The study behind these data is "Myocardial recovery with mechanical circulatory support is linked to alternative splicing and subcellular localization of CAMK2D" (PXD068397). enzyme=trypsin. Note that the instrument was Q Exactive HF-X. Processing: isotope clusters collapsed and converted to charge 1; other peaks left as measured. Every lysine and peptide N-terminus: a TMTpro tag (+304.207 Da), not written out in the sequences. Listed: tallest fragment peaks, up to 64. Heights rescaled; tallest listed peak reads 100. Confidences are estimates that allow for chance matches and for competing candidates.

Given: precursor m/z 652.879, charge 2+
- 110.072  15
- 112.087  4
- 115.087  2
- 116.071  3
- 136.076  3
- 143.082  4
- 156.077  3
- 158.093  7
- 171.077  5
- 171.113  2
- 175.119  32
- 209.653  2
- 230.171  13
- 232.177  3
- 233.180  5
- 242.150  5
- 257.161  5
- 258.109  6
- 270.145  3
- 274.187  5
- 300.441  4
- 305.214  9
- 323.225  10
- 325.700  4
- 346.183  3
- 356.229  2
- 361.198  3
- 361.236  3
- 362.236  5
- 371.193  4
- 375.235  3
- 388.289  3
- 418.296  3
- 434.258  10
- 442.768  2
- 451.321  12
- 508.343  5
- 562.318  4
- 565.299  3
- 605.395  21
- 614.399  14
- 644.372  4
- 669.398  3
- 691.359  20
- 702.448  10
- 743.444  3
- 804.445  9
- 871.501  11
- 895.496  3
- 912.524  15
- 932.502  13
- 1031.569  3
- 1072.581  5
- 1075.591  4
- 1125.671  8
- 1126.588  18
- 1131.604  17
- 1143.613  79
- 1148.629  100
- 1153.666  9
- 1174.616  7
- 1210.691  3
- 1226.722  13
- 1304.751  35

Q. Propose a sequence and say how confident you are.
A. {"EQELQVVR": 0.99}

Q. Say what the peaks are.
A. 175.119 y(1); 274.187 y(2); 614.399 y(5); 743.444 y(6); 871.501 y(7); 434.258 b(1); 562.318 b(2); 691.359 b(3); 804.445 b(4); 932.502 b(5); 1031.569 b(6); 158.093 y(1)-17; 257.161 y(2)-17; 356.229 y(3)-17; 644.372 p-17(2+); 1304.751 p; 371.193 internal-QEL; 112.087 immonium R-17; 305.214 intact tag

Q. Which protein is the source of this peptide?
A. Mitochondrial mRNA pseudouridine synthase RPUSD3 (RPUSD3, Q6P087), residues 125 to 132.

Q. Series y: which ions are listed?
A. y1, y2, y5, y6 and y7.